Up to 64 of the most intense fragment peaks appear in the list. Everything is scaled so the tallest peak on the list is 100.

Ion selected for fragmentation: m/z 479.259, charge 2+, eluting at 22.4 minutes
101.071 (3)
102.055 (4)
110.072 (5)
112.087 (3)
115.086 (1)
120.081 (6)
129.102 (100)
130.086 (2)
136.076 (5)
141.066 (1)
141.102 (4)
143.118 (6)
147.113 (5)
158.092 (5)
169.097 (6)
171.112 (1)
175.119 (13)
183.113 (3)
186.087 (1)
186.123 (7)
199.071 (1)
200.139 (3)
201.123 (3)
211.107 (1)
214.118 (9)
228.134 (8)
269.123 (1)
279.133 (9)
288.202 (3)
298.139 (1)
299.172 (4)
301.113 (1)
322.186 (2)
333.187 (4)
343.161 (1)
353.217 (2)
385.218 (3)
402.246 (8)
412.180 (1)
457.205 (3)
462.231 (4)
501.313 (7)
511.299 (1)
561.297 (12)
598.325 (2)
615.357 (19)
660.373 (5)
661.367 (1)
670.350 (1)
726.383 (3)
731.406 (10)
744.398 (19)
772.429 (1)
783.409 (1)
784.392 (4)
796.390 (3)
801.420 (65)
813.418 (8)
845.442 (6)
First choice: [+57.0215]-VGENVNIR [0.85]
Chemical formula: C39H68N14O14; Calculated monoisotopic mass: 956.5039 Da; Cleavages seen: 7 of 7; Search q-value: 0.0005; Measured neutral mass: 956.503 Da
Ions assigned:
m/z 102.055: imm E
m/z 112.087: imm R-NH3
m/z 129.102: a1
m/z 158.092: y1-NH3
m/z 175.119: y1
m/z 186.123: a2
m/z 200.139: int(NI-CO)
m/z 214.118: b2
m/z 228.134: int(NI)
m/z 288.202: y2
m/z 301.113: int(GEN)
m/z 343.161: b3
m/z 385.218: y3-NH3
m/z 402.246: y3
m/z 457.205: b4
m/z 501.313: y4
m/z 598.325: y5-NH3
m/z 615.357: y5
m/z 726.383: y6-H2O
m/z 744.398: y6
m/z 784.392: y7-NH3
m/z 801.420: y7

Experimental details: The peptides come from proteins digested with trypsin. These are HCD spectra acquired on Q Exactive.